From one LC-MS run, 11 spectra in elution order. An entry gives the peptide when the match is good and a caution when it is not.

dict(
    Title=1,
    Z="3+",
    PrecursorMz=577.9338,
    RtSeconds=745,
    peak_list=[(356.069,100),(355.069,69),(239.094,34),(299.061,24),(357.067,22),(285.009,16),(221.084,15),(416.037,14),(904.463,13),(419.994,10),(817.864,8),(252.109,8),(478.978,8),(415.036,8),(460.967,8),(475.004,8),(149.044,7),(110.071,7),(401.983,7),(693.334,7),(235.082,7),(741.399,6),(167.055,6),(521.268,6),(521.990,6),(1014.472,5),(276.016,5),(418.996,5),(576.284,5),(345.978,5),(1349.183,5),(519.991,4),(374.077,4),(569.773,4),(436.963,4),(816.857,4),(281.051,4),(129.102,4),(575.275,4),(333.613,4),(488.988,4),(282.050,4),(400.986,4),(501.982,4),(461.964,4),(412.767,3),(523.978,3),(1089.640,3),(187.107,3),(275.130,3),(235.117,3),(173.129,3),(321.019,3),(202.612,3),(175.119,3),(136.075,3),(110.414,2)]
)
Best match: VSC(cam)PHHGPGVEGENQK - high, 85%
Mods: carbamidomethylation on C3
Formula: C71H110N24O25S
Theoretical neutral mass: 1730.7795 Da
Error: +0.1 ppm
Peaks accounted for:
m/z 110.071: immonium H
m/z 693.334: y13^2
m/z 1014.472: y10
m/z 576.284: y11^2
m/z 816.857: y15^2
m/z 129.102: y1-H2O
m/z 575.275: y5
m/z 187.107: b2

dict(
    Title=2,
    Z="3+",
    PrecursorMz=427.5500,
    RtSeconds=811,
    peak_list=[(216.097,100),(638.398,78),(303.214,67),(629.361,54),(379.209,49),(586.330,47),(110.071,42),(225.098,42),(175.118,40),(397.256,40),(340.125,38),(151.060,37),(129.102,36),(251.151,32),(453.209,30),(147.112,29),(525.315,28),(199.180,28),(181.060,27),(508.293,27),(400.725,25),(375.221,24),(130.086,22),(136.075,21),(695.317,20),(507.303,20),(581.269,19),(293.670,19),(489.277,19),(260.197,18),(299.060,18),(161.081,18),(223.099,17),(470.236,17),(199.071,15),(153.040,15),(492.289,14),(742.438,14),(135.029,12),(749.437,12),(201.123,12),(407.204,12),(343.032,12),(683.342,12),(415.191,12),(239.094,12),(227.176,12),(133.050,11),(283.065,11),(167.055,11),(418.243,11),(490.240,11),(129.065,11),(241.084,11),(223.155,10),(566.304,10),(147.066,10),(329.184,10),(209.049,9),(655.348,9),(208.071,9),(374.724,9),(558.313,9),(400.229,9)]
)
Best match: SHDLQNPADKR - very high, 99%
Mods: none
Formula: C52H85N19O19
Theoretical neutral mass: 1279.6269 Da
Error: +1.0 ppm
Peaks accounted for:
m/z 303.214: y2
m/z 586.330: y5
m/z 110.071: immonium H
m/z 225.098: b2
m/z 175.118: y1
m/z 340.125: b3
m/z 453.209: b4
m/z 695.317: b6
m/z 581.269: b5
m/z 293.670: y5^2
m/z 489.277: y4
m/z 683.342: y6-NH3
m/z 418.243: y3
m/z 400.229: y3-H2O
Likely co-fragmented peptide: SQIQHLK [z=2] - y1 147.112, b2 216.097, y2 260.197, b3 329.184, y3 397.256, y4 525.315, y5 638.398

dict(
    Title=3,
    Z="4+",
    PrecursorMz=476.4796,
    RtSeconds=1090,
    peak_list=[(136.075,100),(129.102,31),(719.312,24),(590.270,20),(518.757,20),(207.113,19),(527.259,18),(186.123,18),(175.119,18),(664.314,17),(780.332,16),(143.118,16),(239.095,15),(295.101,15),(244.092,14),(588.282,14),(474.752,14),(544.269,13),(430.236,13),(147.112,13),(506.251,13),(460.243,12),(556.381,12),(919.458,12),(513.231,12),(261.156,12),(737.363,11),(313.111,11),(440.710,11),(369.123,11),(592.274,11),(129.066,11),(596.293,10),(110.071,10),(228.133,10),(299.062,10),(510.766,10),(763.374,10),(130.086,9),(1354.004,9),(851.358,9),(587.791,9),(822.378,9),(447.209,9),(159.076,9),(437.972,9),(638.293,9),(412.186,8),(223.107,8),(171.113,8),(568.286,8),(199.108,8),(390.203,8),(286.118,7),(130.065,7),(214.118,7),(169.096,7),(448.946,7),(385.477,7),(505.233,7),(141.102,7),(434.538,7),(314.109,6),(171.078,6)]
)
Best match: TGTTTSYGNTGVVHHENK - very high, 99%
Mods: none
Formula: C79H123N25O30
Theoretical neutral mass: 1901.8868 Da
Error: +1.3 ppm
Protein: Dehydrin Xero 2 (XERO2, P42758)
Peaks accounted for:
m/z 136.075: immonium Y
m/z 129.102: y1-H2O
m/z 527.259: y4
m/z 664.314: y5
m/z 147.112: y1
m/z 460.243: y8^2
m/z 919.458: y8
m/z 261.156: y2
m/z 596.293: y11^2
m/z 110.071: immonium H
m/z 510.766: y9^2
m/z 763.374: y6
m/z 130.086: y1-NH3
m/z 587.791: y11-NH3^2
m/z 822.378: y15^2
m/z 159.076: b2
m/z 390.203: y3
m/z 505.233: b15^3

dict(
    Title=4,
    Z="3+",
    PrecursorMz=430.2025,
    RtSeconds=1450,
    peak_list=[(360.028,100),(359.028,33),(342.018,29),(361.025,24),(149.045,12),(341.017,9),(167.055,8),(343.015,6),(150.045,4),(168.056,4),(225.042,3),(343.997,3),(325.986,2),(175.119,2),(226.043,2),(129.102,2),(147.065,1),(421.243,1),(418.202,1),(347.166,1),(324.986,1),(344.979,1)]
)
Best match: no peptide assigned

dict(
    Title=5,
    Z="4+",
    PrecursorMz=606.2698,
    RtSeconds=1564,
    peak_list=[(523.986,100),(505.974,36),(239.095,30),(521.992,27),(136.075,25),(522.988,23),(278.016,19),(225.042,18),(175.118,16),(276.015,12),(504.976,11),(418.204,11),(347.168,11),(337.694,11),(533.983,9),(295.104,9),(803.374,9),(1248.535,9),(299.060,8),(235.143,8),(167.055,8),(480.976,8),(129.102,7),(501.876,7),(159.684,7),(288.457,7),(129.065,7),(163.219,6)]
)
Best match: no confident match

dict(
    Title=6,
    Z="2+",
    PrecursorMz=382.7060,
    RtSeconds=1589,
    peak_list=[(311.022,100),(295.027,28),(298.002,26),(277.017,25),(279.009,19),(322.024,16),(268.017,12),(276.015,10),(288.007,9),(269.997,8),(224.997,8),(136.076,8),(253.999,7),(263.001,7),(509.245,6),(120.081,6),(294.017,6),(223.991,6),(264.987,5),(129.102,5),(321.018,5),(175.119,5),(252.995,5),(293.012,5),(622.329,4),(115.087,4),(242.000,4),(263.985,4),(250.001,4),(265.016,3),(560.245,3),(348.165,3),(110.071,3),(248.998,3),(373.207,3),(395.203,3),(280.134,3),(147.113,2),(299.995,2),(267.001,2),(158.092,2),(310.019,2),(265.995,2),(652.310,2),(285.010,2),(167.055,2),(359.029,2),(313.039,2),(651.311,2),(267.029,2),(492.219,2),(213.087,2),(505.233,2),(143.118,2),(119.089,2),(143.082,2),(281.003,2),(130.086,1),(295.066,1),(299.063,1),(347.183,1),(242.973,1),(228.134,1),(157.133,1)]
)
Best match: AALNYGR - moderate, 80%
Peaks accounted for:
m/z 136.076: immonium Y
m/z 509.245: y4
m/z 175.119: y1
m/z 622.329: y5
m/z 115.087: a2
m/z 395.203: y3
m/z 158.092: y1-NH3
m/z 492.219: y4-NH3
m/z 143.082: b2
m/z 347.183: y6^2

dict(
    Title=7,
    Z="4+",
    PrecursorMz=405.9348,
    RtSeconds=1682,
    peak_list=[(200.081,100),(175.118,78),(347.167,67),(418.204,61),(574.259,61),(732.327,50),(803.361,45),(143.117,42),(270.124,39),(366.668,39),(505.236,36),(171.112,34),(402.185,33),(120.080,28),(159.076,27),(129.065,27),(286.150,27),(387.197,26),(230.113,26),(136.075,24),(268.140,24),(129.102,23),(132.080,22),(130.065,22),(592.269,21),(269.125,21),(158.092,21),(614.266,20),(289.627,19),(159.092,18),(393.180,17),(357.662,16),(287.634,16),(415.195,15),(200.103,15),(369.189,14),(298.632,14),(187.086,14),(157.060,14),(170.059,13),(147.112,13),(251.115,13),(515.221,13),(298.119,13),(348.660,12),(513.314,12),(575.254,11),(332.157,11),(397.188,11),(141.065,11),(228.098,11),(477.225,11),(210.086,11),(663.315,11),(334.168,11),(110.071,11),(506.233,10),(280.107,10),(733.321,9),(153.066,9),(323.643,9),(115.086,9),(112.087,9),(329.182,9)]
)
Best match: not identified

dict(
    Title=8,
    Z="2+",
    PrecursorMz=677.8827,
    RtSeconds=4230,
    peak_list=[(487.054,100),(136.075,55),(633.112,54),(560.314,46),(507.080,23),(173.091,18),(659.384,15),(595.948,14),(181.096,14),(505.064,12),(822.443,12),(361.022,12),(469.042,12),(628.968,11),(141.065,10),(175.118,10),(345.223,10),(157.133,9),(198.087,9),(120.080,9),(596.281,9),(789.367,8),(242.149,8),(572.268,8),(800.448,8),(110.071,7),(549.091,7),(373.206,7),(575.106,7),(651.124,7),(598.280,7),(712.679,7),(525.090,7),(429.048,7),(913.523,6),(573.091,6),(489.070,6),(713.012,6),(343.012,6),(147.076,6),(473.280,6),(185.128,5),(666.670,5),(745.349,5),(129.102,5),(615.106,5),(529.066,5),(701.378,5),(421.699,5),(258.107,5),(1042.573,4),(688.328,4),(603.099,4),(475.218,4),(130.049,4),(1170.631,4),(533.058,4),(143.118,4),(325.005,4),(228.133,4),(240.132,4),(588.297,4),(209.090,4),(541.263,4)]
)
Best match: ALGAEIVLTNPEK - high, 90%
Mods: none
Formula: C60H103N15O20
Theoretical neutral mass: 1353.7504 Da
Error: +0.3 ppm
Protein: S-sulfo-L-cysteine synthase (O-acetyl-L-serine-dependent), chloroplastic (CS26, O22682)
Peaks accounted for:
m/z 157.133: a2
m/z 242.149: b3
m/z 800.448: y7
m/z 373.206: y3
m/z 913.523: y8
m/z 185.128: b2
m/z 129.102: y1-H2O
m/z 701.378: y6
m/z 1042.573: y9
m/z 1170.631: y11
m/z 588.297: y5

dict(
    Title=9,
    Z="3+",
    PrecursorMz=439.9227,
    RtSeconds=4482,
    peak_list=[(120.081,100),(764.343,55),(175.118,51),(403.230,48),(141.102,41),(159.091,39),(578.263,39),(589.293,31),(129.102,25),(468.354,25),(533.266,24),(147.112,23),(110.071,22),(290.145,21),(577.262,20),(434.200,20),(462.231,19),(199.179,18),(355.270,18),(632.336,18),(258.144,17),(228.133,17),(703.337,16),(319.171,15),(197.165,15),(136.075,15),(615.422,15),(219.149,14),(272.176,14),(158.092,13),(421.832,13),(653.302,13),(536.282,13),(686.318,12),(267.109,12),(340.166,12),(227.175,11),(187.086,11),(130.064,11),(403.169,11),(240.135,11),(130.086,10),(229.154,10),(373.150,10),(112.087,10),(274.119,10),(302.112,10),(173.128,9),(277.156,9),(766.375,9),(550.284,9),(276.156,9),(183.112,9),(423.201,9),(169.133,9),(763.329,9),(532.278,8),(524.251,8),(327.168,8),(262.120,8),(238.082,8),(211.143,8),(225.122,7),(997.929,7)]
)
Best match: KLIIFNGELDR - very high, 99%
Mods: none
Formula: C60H100N16O17
Theoretical neutral mass: 1316.7452 Da
Error: +0.8 ppm
Peaks accounted for:
m/z 120.081: immonium F
m/z 175.118: y1
m/z 403.230: y3
m/z 589.293: y5
m/z 468.354: b4
m/z 290.145: y2
m/z 355.270: b3
m/z 703.337: y6
m/z 615.422: b5
m/z 158.092: y1-NH3
m/z 112.087: immonium R-NH3
m/z 169.133: b3-H2O^2
m/z 532.278: y4

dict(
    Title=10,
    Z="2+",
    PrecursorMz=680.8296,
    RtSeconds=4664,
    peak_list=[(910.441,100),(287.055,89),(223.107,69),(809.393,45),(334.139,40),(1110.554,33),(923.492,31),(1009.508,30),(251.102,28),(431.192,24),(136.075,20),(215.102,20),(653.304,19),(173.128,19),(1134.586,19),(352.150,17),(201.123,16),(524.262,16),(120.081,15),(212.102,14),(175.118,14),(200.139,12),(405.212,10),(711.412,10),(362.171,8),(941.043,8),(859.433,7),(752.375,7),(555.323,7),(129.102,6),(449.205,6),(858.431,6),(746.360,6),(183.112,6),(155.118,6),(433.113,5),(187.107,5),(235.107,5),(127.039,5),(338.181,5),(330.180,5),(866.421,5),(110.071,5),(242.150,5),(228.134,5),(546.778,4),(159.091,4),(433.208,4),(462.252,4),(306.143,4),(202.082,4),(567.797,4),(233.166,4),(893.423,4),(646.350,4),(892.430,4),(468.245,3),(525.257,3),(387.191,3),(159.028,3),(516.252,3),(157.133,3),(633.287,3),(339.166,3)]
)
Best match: no reliable match

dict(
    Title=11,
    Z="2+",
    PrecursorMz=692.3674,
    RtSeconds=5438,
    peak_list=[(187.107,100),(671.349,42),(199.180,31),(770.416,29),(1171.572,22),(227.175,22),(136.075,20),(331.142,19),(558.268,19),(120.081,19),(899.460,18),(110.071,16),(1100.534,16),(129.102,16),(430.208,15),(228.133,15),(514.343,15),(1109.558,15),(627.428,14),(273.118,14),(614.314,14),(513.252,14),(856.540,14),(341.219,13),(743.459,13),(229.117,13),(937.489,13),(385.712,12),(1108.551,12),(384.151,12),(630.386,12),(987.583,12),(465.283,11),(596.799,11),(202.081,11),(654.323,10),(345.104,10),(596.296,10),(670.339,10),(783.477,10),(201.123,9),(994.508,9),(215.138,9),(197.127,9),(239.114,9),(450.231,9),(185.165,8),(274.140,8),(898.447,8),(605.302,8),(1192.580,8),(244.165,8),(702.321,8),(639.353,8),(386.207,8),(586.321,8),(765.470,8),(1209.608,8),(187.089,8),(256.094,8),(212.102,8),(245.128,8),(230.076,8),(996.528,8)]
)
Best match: no peptide assigned

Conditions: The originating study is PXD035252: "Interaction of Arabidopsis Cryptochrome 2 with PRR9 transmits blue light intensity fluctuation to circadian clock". The sample comes from Arabidopsis thaliana. Experimental condition: genotype: PRR9:PRR9-GFP transgenic; material: seedlings; treatment: blue light 40 µmol m-2 s-1; time: 5 h blue light from ZT0 (ZT5); medium: MS medium with 3% sucrose; extract: GFP-Trap immunoprecipitation of PRR9-GFP, on-bead trypsin digest. The peptides come from proteins digested with trypsin. How were the spectra acquired? On Orbitrap Fusion Lumos, using HCD.